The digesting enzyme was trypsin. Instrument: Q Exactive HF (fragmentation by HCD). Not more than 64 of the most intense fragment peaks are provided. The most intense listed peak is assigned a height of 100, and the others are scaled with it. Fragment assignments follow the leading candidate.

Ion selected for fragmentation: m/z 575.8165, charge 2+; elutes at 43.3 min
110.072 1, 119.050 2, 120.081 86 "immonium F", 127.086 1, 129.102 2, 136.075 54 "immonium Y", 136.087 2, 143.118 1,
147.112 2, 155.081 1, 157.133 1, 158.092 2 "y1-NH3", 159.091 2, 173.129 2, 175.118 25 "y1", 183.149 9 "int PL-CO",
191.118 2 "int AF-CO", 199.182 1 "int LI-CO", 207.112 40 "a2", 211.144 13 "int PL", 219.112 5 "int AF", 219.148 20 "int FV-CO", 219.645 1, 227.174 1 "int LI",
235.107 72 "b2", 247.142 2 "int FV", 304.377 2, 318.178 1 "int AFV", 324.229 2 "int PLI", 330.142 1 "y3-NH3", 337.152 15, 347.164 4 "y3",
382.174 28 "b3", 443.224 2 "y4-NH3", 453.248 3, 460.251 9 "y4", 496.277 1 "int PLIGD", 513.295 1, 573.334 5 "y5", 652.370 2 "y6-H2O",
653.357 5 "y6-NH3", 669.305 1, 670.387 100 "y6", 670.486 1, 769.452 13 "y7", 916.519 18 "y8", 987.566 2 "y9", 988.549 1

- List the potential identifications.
  YAFVPLIGDR (confident)

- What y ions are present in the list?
  y1, y3, y4, y5, y6, y7, y8 and y9.

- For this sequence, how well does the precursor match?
  Theory gives m/z 575.8164; the error is then +0.2 ppm.

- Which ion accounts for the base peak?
  m/z 670.387 represents y6, namely the last 6 residues (PLIGDR), charge 1+.